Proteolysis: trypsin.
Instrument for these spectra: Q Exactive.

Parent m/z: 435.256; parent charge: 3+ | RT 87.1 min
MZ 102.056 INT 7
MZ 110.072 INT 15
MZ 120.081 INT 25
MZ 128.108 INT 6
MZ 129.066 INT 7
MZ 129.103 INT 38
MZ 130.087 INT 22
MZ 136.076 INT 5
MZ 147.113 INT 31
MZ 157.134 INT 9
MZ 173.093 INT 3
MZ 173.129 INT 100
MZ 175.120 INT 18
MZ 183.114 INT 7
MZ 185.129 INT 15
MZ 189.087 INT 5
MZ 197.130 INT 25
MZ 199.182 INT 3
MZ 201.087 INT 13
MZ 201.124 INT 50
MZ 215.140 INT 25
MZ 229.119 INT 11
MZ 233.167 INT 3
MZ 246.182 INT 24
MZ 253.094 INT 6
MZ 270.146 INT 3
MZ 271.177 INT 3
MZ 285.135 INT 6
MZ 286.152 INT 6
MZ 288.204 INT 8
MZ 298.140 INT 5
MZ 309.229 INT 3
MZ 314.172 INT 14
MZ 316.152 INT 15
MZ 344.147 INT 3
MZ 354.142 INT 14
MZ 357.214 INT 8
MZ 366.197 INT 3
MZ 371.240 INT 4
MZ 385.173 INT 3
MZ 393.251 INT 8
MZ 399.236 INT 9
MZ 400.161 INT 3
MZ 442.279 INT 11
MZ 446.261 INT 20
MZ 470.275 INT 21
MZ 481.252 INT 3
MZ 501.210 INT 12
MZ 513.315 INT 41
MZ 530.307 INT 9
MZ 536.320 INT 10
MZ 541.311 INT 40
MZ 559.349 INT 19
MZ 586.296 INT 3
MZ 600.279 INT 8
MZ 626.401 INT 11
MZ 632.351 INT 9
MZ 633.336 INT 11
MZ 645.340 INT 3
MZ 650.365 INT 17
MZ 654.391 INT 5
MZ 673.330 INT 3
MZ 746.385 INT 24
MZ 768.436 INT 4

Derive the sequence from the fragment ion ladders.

Precursor (3+) at m/z 435.256: neutral mass 1302.746 Da.

y series read C-terminus first; origin at water plus a proton (19.018):
y1 175.120: +156.102 = R
y2 288.204: +113.084 = L/I
y4 536.320: +248.116 = perhaps F + T (order unknown)
y5 650.365: +114.045 = N
MH+ exceeds the last y ion by 653.39, corresponding to a gap, left open

b ladder, starting at 1.007 for a proton, read from the N-terminus:
b2 286.152: +285.145 = perhaps E + R, or V + W (order unknown)
b3 399.236: +113.084 = L/I
b4 470.275: +71.039 = A
b5 541.311: +71.036 = A
b6 654.391: +113.080 = L/I
b7 768.436: +114.045 = N

These steps get as far as <285.145>LAALN<248.116>LR, leaving the gaps open. I and L are not distinguished.

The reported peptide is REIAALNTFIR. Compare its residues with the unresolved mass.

RE weighs 285.144, for the gap of 285.145.
TF weighs 248.116, for the gap of 248.116.
Total: 1302.741 Da calculated, 1302.746 Da from the precursor.

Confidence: near certain
Identified fragments:
* 175.120 = y1
* 288.204 = y2
* 536.320 = y4
* 650.365 = y5
* 286.152 = b2
* 399.236 = b3
* 470.275 = b4
* 541.311 = b5
* 654.391 = b6
* 768.436 = b7
* 271.177 = y2-NH3
* 632.351 = y5-H2O
* 633.336 = y5-NH3
* 371.240 = a3
* 442.279 = a4
* 513.315 = a5
* 626.401 = a6
* 314.172 = internal EIA
* 102.056 = imm E
* 120.081 = imm F
Likely interfering peptide: ELLSLTDHFVK [z=3] - y1 147.113, y2 246.182, y3 393.251, y4 530.307, y5 645.340, y6 746.385